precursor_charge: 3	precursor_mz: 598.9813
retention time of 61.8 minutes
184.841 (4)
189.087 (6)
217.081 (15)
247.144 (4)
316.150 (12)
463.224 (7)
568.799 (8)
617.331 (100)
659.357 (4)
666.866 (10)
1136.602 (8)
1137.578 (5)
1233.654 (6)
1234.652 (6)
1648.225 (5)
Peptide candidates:
- SEVFVPPSGHVAGVWAR, 0.90
Modified residues: none
Elemental formula: C83H123N23O22
Error: +0.4 ppm
Matched intensity: 93%
Cleavages seen: 6 of 16
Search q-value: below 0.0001
Protein: Phage tail sheath protein (FEAC_28460, A0A0D8FR14)
Location: 333-349
Organism: Ferrimicrobium acidiphilum
Order not shown by the fragments: S1-E2, P7-V11, A12-R17
Labelled peaks: 189.087 a2 | 217.081 b2 | 247.144 VF internal | 316.150 b3 | 463.224 b4 | 568.799 b11²⁺ | 617.331 y12²⁺ | 659.357 y6 | 666.866 y13²⁺ | 1136.602 y11 | 1233.654 y12 | 1234.652 y12 13C

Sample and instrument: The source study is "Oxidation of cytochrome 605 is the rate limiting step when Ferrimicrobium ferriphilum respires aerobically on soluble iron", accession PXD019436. The material is from Ferrimicrobium acidiphilum DSM 19497. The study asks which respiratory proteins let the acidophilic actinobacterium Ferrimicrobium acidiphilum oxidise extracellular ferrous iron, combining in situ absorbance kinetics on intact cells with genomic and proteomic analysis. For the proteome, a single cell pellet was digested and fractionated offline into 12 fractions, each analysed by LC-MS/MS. Experimental condition: strain: DSM 19497; material: cells. The proteins underwent trypsin digestion. Acquisition: HCD on Orbitrap Fusion.